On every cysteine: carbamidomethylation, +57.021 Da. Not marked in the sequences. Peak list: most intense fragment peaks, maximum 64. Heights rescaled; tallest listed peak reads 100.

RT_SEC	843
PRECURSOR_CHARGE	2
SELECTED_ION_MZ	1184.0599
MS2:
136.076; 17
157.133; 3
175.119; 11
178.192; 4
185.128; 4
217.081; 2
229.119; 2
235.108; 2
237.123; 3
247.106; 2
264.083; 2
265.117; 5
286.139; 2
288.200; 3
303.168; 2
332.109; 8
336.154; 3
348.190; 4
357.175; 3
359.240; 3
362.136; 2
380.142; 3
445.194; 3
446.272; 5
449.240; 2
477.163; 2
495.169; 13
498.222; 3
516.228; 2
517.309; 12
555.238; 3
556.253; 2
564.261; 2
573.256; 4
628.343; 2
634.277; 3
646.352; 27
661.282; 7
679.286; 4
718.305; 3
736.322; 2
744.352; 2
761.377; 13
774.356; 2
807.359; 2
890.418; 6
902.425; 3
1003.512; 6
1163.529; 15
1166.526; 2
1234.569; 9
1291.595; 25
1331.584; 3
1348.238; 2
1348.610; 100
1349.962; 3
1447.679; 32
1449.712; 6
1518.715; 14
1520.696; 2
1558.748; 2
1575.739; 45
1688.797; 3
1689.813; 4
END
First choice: LAYTDDLGAVGGACLEDEASALR
Confidence in the match: 0.99
Not ruled out: none
Monoisotopic mass: 2366.1060 Da
Bonds covered: 21 of 22
Measured neutral mass: 2366.105 Da
Order taken from the database: L1-A2
Matched peaks: {"175.119": "y1", "288.200": "y2", "359.240": "y3", "446.272": "y4", "517.309": "y5", "646.352": "y6", "761.377": "y7", "890.418": "y8", "1003.512": "y9", "1163.529": "y10", "1234.569": "y11", "1291.595": "y12", "1348.610": "y13", "1447.679": "y14", "1518.715": "y15", "1575.739": "y16", "1688.797": "y17", "902.425": "y18^2", "185.128": "b2", "348.190": "b3", "449.240": "b4", "564.261": "b5", "679.286": "b6", "628.343": "y6-H2O", "744.352": "y7-NH3", "1331.584": "y13-NH3", "661.282": "b6-H2O", "774.356": "b7-H2O", "157.133": "a2", "217.081": "int TD", "229.119": "int DL", "235.108": "int AY", "237.123": "int YT-CO", "247.106": "int YT-H2O", "265.117": "int YT", "286.139": "int DLG", "332.109": "int TDD", "336.154": "int AYT", "357.175": "int DLGA", "362.136": "int YTD-H2O", "380.142": "int YTD", "445.194": "int TDDL", "495.169": "int YTDD", "136.076": "imm Y", "1689.813": "y17 iso1"}

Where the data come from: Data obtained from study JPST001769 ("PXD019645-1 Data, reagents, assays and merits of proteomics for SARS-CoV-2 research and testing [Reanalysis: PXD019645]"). Proteolysis: trypsin. Measurements were performed with Orbitrap Fusion Lumos as the instrument.